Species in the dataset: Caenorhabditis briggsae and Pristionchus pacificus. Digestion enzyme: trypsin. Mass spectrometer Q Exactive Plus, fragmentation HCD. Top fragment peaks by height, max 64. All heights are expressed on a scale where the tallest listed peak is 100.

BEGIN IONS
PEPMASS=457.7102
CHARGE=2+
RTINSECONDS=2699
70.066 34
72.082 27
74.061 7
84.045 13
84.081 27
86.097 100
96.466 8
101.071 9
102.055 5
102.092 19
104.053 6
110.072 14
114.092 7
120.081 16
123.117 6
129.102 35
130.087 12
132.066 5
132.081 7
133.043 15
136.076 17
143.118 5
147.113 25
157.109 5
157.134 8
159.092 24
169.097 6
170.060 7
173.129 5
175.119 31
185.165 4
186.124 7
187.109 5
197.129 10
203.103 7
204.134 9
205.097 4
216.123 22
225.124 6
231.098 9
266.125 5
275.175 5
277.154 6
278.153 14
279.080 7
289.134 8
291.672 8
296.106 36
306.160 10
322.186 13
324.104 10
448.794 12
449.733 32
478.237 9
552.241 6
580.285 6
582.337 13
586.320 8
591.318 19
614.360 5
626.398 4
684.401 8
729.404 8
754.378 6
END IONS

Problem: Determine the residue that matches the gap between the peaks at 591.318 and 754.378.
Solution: Peak-to-peak difference 163.060; matches tyrosine (Y), residue mass 163.063.

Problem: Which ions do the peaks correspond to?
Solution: 147.113 is y1 +K, 278.153 is y2 +M, 478.237 is y4 +AE, 591.318 is y5 +I, 754.378 is y6 +Y, 324.104 is b2 +C[Carbamidomethyl]Y, 129.102 is y1-H2O, 130.087 is y1-NH3, 133.043 is a1, 296.106 is a2, 84.045 is imm E-H2O, 84.081 is imm K-NH3, 86.097 is imm L/I, 102.055 is imm E, 104.053 is imm M, 136.076 is imm Y

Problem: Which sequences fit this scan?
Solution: C[Carbamidomethyl]YIAEMK
Probability correct: 98%

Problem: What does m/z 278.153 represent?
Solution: For m/z 278.153, the assignment is y2: the last 2 residues (MK), charge 1+.

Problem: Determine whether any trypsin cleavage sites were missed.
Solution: No missed cleavages.

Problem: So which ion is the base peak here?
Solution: For m/z 86.097, the assignment is imm L/I: the immonium ion of leucine or isoleucine.